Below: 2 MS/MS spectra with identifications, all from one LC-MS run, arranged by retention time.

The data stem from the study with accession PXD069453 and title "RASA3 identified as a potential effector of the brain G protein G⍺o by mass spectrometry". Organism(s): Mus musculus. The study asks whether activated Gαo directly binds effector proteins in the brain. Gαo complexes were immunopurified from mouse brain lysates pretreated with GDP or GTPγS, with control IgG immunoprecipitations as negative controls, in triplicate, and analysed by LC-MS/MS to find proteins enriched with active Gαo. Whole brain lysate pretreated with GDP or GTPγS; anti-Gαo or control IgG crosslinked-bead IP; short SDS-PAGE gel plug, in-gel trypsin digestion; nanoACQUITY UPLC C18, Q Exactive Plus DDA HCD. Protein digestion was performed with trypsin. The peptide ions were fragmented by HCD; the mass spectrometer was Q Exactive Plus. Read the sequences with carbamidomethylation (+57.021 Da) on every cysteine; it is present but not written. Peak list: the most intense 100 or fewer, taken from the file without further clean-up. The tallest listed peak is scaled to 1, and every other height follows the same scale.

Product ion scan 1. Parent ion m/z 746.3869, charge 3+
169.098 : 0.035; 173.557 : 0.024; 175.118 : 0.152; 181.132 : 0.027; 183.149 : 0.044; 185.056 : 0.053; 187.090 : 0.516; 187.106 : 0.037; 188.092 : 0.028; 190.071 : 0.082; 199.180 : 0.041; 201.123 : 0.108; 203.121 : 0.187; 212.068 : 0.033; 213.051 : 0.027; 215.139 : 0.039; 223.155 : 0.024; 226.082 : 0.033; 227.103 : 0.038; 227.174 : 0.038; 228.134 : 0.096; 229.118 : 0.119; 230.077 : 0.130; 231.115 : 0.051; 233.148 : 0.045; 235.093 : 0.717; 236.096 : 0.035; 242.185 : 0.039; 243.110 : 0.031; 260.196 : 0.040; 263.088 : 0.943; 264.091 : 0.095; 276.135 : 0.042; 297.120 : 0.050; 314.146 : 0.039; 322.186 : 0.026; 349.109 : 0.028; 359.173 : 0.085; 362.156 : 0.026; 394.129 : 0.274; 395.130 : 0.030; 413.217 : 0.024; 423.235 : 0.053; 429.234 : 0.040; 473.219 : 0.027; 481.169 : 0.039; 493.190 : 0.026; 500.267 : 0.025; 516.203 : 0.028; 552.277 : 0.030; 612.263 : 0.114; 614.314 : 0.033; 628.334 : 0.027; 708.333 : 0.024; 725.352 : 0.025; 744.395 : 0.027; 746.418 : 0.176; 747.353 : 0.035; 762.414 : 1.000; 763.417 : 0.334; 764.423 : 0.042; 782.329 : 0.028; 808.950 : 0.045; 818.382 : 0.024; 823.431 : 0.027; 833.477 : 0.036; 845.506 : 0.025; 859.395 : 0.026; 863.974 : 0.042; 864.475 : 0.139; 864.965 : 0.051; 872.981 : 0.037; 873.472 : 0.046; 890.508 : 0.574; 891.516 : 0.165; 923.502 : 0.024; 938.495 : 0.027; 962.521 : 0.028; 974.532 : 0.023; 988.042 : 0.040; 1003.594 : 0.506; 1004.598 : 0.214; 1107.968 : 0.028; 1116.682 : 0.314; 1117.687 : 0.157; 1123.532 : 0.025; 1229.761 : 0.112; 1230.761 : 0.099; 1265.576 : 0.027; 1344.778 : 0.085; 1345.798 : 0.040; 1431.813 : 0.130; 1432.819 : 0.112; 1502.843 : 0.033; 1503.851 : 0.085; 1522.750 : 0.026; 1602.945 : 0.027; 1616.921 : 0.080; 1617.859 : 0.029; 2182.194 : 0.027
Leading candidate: MMMVQNASDLLIKPLETFR 99%
PTMs: none
Molecular formula: C98H165N25O28S3
Monoisotopic mass: 2236.1418 Da
Precursor error: -1.3 ppm
Backbone bonds with an ion: 16 of 18
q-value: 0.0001
Labelled peaks:
y1	175.118
int. LL-CO	199.180
int. DL-CO	201.123
int. MV-CO	203.121
int. LL	227.174
int. VQ	228.134
int. DL	229.118
int. MV	231.115
a2	235.093
a2 isotope	236.096
int. IK	242.185
int. QN	243.110
b2	263.088
b2 isotope	264.091
int. QNA	314.146
y2	322.186
int. MVQ	359.173
int. MMV	362.156
b3	394.129
b3 isotope	395.130
y3	423.235
int. SDLL	429.234
int. MVQN	473.219
b4	493.190
y4	552.277
y6-H2O	744.395
y6	762.414
y6 isotope	763.417
y6 2nd isotope	764.423
y14 2+	808.950
y15-H2O 2+	863.974
y15-NH3 2+	864.475
y15 2+	872.981
y7-NH3	873.472
y7	890.508
y7 isotope	891.516
y17 2+	988.042
y8	1003.594
y8 isotope	1004.598
y9	1116.682
y9 isotope	1117.687
y10	1229.761
y10 isotope	1230.761
y11	1344.778
y12	1431.813
y12 isotope	1432.819
y13	1502.843
y14	1616.921

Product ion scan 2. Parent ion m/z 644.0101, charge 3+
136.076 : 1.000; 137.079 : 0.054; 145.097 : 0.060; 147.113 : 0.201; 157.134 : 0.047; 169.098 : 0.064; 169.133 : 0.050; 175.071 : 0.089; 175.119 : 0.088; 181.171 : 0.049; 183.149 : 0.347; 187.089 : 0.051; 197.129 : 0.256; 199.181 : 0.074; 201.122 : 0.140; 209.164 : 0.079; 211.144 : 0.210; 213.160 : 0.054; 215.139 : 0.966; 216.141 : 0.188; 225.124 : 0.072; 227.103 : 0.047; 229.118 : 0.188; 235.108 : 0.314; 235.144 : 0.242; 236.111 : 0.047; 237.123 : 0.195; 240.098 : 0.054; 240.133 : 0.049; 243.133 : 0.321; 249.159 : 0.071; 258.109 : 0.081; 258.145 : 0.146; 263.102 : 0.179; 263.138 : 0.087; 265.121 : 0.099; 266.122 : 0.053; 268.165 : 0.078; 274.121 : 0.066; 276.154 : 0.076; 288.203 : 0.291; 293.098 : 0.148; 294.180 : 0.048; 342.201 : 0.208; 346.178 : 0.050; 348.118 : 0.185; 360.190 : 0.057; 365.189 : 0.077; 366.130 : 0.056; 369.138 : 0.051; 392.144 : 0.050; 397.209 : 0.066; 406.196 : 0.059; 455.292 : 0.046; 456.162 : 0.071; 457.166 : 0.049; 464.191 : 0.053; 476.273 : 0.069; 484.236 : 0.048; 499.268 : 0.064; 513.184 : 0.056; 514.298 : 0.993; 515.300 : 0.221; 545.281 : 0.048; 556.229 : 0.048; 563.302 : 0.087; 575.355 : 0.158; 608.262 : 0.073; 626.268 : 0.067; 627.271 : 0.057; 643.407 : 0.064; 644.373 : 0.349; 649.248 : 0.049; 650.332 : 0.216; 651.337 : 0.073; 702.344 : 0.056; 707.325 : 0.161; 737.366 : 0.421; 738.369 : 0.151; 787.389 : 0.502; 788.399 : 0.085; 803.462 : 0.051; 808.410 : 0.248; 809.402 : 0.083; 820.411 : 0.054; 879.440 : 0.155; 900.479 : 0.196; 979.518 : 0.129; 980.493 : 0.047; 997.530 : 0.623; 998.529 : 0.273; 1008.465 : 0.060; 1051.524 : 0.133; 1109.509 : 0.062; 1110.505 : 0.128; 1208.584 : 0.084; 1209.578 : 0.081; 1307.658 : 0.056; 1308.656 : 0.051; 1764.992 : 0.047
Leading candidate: DSYIEVLLPLGTDPELR 99%
PTMs: none
Molecular formula: C87H140N20O29
Monoisotopic mass: 1929.0095 Da
Precursor error: -0.5 ppm
Backbone bonds with an ion: 10 of 16
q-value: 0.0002
Labelled peaks:
Imm-Y	136.076
Imm-Y isotope	137.079
a2	175.071
y1	175.119
int. PLG	268.165
y2	288.203
int. IEV	342.201
b3-H2O	348.118
b3	366.130
int. YIE	406.196
y9 2+	499.268
y4	514.298
y4 isotope	515.300
b5	608.262
b6	707.325
y7	787.389
y7 isotope	788.399
b7	820.411
y8	900.479
y9-H2O	979.518
y9	997.530
y9 isotope	998.529